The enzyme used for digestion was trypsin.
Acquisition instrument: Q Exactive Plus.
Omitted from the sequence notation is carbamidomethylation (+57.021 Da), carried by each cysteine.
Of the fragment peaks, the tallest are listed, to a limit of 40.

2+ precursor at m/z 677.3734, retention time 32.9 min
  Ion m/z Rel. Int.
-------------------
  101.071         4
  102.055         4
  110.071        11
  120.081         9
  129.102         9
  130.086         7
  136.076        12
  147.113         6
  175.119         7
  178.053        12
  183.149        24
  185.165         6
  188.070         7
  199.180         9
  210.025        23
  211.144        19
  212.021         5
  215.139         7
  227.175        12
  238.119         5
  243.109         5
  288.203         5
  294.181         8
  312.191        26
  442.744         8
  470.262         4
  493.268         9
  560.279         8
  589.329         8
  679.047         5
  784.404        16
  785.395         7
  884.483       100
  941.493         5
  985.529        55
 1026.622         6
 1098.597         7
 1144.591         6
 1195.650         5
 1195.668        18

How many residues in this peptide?
Its length is 12 residues.

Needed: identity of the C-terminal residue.
R (arginine).

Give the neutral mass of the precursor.
The value is 1352.732 Da, the product of (m/z − 1.00728) and 2.

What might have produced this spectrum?
1. ASPITPEQIEIR	99%

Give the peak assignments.
175.119 is y1, 288.203 is y2, 884.483 is y7, 442.744 is y7(2+), 985.529 is y8, 493.268 is y8(2+), 1195.668 is y10, 470.262 is b5, 589.329 is y10-H2O(2+), 238.119 is b3-H2O, 183.149 is internal-PI-CO, 211.144 is internal-PI, 215.139 is internal-IT, 294.181 is internal-PIT-H2O, 312.191 is internal-PIT, 101.071 is imm. Q, 102.055 is imm. E